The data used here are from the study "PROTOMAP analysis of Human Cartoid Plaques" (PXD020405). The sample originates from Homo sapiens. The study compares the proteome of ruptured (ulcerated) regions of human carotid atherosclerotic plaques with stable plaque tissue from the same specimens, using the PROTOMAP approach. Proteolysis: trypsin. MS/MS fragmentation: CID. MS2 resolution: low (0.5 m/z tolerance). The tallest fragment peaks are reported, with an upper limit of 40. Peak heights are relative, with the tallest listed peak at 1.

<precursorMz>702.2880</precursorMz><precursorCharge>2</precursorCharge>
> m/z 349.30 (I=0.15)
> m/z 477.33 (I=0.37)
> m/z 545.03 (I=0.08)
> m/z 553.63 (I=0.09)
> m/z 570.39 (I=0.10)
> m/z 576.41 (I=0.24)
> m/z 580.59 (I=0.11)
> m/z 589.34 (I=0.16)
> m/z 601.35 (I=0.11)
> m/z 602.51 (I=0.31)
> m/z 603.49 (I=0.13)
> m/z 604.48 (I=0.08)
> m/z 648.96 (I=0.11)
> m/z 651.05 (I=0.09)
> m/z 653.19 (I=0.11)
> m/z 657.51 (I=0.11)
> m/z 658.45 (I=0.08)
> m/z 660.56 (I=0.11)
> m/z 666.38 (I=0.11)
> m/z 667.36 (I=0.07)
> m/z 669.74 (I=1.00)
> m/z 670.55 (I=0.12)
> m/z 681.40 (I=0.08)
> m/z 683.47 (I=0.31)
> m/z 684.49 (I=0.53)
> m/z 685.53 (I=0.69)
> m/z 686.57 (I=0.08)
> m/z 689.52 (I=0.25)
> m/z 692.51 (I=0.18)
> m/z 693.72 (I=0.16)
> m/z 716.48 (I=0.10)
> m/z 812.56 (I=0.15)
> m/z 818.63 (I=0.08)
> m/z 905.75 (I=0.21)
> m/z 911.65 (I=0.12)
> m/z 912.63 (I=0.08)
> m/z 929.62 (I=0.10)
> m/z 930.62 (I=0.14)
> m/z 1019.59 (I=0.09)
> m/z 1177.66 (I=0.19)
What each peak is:
- 601.35: y4
- 716.48: y5
- 930.62: y7
- 602.51: y9²⁺
- 589.34: b5
Interpretation: AEC[Carbamidomethyl]LDVDEC[Carbamidomethyl]HR
Confidence: very high
PTMs: carbamidomethylation on C3 and carbamidomethylation on C9; Formula: C54H86N18O22S2; Mass error: +0.6 ppm; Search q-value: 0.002; Source protein: Latent-transforming growth factor beta-binding protein 4 (LTBP4, Q8N2S1); Species: Homo sapiens; Neutral mass: 1402.561 Da; Stretches of unproven order: A1-E2, C3-L4, E8-R11